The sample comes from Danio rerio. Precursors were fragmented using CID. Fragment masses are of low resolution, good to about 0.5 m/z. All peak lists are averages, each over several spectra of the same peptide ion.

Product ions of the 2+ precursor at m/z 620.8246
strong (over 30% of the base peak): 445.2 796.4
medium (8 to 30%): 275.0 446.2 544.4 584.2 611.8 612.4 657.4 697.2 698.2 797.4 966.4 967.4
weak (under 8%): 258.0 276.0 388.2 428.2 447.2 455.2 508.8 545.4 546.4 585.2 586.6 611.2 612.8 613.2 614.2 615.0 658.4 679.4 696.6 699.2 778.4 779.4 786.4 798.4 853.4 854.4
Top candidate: Q(pyro)LDDELVGLQK (prob. 0.99)
Mods: cyclisation to pyroglutamate on Q1; Chemical formula: C54H89N13O20; Calculated monoisotopic mass: 1239.6347 Da; Matched intensity: 86%; Cleavages seen: 7 of 10
Peak labels:
445.2	y4
796.4	b7
797.4	b7 M+1
697.2	b6
446.2	y4 M+1
544.4	y5
966.4	b9
584.2	b5
698.2	b6 M+1
611.8	p-H2O++
275.0	y2
967.4	b9 M+1
657.4	y6
545.4	y5 M+1
778.4	b7-H2O
853.4	b8
854.4	b8 M+1
388.2	y3
428.2	y4-NH3
585.2	b5 M+1
508.8	y9++
455.2	b4
786.4	y7
679.4	b6-H2O